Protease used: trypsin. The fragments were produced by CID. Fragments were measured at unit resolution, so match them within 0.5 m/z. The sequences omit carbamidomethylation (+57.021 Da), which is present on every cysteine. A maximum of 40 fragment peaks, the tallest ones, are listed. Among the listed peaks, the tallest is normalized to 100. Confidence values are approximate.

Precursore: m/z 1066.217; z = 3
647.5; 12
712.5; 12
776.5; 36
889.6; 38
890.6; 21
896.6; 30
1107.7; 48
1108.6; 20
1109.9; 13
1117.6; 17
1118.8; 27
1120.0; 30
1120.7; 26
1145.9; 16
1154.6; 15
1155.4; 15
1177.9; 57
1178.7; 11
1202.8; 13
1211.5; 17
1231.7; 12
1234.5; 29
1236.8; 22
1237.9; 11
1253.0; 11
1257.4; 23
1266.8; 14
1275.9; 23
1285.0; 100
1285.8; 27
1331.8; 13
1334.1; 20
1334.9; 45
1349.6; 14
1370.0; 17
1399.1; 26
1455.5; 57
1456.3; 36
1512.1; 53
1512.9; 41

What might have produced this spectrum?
{"ITDEAVTLDGNHPLAGQDLEFAIEM[+15.9949]VLIR": 0.99}

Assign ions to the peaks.
647.5 = y5, 712.5 = b7-H2O, 776.5 = y6, 889.6 = y7, 890.6 = y7 isotope, 1107.7 = y9, 1108.6 = y9 isotope, 1120.0 = y20²⁺, 1154.6 = b22²⁺, 1177.9 = y21²⁺, 1211.5 = b23²⁺, 1234.5 = y22²⁺, 1236.8 = y10, 1237.9 = y10 isotope, 1266.8 = b12 or b24-H2O²⁺, 1275.9 = b24²⁺ or y23-H2O²⁺, 1285.0 = y23²⁺, 1331.8 = y11-H2O, 1349.6 = b25²⁺ or y11, 1370.0 = y25²⁺, 1399.1 = b26²⁺, 1455.5 = b27²⁺, 1512.1 = b28²⁺

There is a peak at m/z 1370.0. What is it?
m/z: 1370.0 | Ion: y25²⁺ | Description: the last 25 residues (AVTLDGNHPLAGQDLEFAIEMVLIR), charge 2+

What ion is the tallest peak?
m/z 1285.0 is identified as y23²⁺, representing the last 23 residues (TLDGNHPLAGQDLEFAIEMVLIR), charge 2+.